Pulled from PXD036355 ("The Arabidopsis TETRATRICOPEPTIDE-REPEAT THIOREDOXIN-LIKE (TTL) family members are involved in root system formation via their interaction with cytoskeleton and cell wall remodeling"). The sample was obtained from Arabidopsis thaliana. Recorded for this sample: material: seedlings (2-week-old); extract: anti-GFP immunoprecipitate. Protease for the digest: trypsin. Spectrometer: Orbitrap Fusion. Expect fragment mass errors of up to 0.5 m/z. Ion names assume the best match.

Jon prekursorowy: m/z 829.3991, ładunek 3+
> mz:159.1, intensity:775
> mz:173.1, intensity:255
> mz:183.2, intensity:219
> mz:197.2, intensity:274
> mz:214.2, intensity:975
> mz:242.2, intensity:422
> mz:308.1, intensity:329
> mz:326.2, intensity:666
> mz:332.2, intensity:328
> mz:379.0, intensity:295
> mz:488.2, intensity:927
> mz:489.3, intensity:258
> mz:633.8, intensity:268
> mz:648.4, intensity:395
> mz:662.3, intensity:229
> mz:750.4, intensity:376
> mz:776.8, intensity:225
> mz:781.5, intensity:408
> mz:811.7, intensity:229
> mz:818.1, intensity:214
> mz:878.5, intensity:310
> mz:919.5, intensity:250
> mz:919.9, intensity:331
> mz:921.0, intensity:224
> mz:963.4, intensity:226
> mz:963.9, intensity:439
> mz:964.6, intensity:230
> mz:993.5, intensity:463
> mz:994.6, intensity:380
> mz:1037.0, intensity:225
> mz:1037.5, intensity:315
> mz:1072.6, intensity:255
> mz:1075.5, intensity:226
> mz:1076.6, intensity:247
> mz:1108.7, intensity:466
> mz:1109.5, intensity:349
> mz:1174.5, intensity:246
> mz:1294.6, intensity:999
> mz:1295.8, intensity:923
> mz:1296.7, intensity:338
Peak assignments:
y2 +K(+57.02)K: 332.2
y4 +GV: 488.2
y6 +YV: 750.4
y8 +GA: 878.5
y9 +D: 993.5
y10 +D: 1108.7
y11 +W: 1294.6
y14 2+ +GTV: 776.8
y18 2+: 963.9
y19 2+ +F: 1037.5
y20 2+ +A: 1072.6
b2 +QL: 242.2
b3-NH3: 326.2
b11-H2O: 1075.5
b12-H2O: 1174.5
a2: 214.2
imm. W: 159.1
y4 isotope: 489.3
y10 isotope: 1109.5
y11 isotope: 1295.8
Putative peptide: QLTAFGSDDGTVWDDGAYVGVK(+57.02)K
Match probability: 70%
Other candidates: QLTAFGSDDGTVWDDGAYVGVKK(+57.02) [5%]; anything else [25%]